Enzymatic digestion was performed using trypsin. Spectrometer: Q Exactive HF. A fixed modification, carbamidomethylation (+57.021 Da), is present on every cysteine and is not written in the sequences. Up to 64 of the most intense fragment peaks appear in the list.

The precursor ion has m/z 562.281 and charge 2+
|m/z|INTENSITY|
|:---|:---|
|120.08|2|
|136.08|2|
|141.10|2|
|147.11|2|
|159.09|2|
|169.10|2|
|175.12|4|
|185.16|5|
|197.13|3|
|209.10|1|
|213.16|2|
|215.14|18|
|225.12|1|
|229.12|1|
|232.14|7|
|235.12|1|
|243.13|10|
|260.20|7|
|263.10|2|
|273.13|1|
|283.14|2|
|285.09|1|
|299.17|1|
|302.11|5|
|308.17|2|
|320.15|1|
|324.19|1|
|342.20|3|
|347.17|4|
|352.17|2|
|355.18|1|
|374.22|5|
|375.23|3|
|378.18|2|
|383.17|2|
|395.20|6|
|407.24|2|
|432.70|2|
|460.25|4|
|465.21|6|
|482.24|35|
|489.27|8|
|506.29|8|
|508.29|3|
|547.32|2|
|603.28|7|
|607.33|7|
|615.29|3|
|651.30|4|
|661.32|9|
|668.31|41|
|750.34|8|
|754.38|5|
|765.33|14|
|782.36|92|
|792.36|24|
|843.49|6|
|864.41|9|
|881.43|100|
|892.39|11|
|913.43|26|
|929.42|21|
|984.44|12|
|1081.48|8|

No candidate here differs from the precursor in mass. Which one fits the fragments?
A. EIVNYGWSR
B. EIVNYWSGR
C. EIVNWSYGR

Choice C, EIVNWSYGR. Matched b and y fragment ions: 6 for A, 7 for B and 9 for C.

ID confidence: 99%
Fragment annotation:
imm(Y)	136.08
imm(W)	159.09
y1	175.12
int. IV-CO	185.16
int. IV	213.16
a2	215.14
b2-H2O	225.12
y2	232.14
b2	243.13
b3-H2O	324.19
b3	342.20
y3-NH3	378.18
y6-NH3^2	383.17
y3	395.20
y7-NH3^2	432.70
y4-NH3	465.21
y4	482.24
y5	668.31
y6-NH3	765.33
y6	782.36
y7-NH3	864.41
y7	881.43